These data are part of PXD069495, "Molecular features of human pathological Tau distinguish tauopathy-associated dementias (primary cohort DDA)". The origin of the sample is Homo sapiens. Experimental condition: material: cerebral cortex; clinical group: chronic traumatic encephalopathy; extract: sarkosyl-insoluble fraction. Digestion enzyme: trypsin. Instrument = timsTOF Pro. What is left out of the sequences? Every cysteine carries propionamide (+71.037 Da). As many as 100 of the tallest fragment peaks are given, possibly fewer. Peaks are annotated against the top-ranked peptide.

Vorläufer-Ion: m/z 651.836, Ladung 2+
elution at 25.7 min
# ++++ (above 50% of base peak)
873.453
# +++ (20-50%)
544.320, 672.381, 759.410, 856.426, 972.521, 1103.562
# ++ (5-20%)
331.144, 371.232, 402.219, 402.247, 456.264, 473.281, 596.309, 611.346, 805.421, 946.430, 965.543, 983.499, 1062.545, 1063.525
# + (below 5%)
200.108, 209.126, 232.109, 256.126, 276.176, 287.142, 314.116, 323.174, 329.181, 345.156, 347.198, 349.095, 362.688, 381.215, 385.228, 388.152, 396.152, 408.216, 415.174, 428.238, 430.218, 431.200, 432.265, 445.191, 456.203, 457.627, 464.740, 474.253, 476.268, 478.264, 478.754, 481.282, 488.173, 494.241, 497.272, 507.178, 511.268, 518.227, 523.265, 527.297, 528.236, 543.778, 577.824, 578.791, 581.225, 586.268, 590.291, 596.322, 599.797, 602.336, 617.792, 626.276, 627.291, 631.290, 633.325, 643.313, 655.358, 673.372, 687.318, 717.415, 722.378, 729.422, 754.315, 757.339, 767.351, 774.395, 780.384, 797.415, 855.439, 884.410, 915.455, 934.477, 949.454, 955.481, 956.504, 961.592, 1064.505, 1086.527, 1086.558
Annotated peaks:
402.247: y3
473.281: y4
544.320: y5
672.381: y6
759.410: y7
873.453: y8
972.521: y9
1103.562: y10
331.144: b3
430.218: b4
631.290: b6
527.297: y5-NH3
655.358: y6-NH3
855.439: y8-H2O
856.426: y8-NH3
955.481: y9-NH3
1086.527: y10-NH3
543.778: y10-NH3²⁺
314.116: b3-NH3
402.219: a4
643.313: parent-NH3²⁺
345.156: int MVN
Proposed sequence: AQMVNSQAANIR
How sure: 0.99
Also possible: none found
Molecular formula: C52H91N19O18S
Intensity explained: 60%
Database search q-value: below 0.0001
Measured neutral mass: 1301.657 Da
Termini: one end was not made by the enzyme